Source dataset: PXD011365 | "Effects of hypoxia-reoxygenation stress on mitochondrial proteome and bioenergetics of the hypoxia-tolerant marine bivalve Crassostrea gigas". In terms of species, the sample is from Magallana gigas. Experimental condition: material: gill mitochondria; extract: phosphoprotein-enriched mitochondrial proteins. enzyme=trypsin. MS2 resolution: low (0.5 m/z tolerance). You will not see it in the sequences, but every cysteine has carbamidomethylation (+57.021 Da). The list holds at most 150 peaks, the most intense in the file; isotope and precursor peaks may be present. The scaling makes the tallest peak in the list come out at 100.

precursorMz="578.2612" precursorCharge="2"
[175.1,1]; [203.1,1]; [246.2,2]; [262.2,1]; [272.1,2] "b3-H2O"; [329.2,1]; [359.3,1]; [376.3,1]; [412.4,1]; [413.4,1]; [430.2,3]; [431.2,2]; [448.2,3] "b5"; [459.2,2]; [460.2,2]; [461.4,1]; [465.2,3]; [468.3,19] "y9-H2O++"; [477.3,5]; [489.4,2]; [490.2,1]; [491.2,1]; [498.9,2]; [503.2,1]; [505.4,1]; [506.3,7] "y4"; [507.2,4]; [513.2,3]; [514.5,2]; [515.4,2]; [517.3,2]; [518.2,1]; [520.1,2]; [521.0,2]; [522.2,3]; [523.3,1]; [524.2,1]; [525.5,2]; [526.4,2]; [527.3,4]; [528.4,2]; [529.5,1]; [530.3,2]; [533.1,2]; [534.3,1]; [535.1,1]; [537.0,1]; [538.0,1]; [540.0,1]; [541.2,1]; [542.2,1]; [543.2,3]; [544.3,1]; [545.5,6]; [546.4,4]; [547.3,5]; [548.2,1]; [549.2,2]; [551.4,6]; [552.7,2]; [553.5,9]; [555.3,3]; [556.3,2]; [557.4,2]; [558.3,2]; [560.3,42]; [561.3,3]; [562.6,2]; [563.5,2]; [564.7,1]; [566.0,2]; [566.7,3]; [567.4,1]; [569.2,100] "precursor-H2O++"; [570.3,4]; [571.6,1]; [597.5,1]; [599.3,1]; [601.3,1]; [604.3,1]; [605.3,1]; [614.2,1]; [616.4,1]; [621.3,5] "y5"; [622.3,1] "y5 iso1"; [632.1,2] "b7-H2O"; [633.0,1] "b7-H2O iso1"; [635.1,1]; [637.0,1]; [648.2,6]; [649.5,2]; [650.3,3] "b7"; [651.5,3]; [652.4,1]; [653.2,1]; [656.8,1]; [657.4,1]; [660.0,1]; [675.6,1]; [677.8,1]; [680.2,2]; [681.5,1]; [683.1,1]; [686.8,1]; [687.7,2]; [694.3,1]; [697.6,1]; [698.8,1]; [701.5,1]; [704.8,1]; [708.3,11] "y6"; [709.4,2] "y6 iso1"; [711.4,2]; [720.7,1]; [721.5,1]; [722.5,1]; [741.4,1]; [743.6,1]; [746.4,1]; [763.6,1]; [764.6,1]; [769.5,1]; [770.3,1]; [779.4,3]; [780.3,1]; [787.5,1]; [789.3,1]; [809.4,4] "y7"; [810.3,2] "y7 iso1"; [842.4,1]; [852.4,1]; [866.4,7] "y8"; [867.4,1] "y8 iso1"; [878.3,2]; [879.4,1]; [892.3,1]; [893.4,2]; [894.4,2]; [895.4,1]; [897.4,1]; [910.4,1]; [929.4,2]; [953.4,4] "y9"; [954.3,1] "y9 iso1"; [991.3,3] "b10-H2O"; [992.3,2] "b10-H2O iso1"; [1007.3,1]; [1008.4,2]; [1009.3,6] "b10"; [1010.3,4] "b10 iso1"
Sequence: DSSGTSDPYVK (0.99)
Mods: none
Matched intensity: 41%
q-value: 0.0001